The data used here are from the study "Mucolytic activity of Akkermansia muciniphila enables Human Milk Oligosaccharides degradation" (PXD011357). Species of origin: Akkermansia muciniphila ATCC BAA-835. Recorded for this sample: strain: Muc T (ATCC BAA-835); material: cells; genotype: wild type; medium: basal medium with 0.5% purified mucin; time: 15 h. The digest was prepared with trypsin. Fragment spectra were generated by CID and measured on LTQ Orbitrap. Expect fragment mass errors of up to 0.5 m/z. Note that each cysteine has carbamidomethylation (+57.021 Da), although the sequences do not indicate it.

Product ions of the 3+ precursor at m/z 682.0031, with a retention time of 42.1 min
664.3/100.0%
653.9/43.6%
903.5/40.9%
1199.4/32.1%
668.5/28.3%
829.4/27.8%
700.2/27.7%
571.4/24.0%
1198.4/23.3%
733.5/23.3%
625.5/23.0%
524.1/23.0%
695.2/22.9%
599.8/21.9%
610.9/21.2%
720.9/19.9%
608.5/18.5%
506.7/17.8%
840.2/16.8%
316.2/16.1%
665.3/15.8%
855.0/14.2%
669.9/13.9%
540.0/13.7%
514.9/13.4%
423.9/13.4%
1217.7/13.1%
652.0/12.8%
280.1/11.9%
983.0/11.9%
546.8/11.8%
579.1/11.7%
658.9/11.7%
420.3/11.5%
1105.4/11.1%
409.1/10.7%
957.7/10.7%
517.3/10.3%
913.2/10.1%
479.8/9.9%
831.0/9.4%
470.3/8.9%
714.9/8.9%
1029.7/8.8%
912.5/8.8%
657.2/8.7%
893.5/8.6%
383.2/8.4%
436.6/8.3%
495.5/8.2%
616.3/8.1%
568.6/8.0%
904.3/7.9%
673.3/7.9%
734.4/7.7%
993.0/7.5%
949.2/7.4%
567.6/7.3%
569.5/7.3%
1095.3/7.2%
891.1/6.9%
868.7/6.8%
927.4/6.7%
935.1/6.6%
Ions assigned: 420.3 (y4), 423.9 (y8 2+), 514.9 (b8 2+), 517.3 (y5), 571.4 (b9 2+), 599.8 (b10 2+), 720.9 (b12 2+), 733.5 (y7), 734.4 (y7 13C), 829.4 (y8-NH3), 903.5 (y9), 904.3 (y9 13C), 1198.4 (b10)
Putative peptide: WMAEHM[Oxidation]LLLGIESPDGTK
Estimated confidence: 0.70
Alternatives: WM[Oxidation]AEHMLLLGIESPDGTK (prob. 0.30)
Positional isomers that this scan does not fully resolve.
Protein: Phosphoenolpyruvate carboxykinase [GTP] (pckG, B2URF0)
Organism: Akkermansia muciniphila
Observed mass: 2042.987 Da